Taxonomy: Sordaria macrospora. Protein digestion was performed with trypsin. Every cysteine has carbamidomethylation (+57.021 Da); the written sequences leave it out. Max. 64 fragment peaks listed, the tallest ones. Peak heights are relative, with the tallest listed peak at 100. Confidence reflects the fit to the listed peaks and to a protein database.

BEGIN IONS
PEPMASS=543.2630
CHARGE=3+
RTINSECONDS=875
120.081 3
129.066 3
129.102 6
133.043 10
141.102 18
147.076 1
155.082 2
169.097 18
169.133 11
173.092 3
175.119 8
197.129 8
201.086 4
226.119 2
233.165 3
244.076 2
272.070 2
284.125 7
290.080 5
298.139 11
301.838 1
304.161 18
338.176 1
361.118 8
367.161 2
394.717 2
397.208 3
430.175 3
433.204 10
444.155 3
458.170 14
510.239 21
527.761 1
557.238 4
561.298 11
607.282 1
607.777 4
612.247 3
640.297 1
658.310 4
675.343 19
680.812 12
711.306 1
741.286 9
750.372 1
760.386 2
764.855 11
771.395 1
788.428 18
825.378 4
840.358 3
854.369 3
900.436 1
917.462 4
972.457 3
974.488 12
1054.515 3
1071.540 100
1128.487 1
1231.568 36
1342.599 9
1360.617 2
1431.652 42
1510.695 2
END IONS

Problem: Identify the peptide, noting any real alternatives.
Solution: VPAECPGELNKEER, probability 99%

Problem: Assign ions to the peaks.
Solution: y1 175.119; y2 304.161; y3 433.204; y4 561.298; y5 675.343; y5++ 338.176; y6 788.428; y6++ 394.717; y7 917.462; y8 974.488; y9 1071.540; y10 1231.568; y11 1360.617; y11++ 680.812; y12 1431.652; y13++ 764.855; y13+++ 510.239; b2 197.129; b4 397.208; b5 557.238; b7 711.306; b8 840.358; y5-NH3 658.310; y6-NH3 771.395; y7-NH3 900.436; y9-NH3 1054.515; y9-NH3++ 527.761; y10-H2O++ 607.282; y10-NH3++ 607.777; y11-H2O 1342.599; y13-H2O 1510.695; a2 169.133; internal-PA-CO 141.102; internal-PG 155.082; internal-PA 169.097; internal-AE-CO 173.092; internal-AE 201.086; internal-EC-H2O 272.070; internal-PGE 284.125; internal-EC 290.080; internal-PAE 298.139; internal-AEC 361.118; internal-ECPG 444.155; internal-PAEC 458.170; internal-PAECPG 612.247; imm. C(cam) 133.043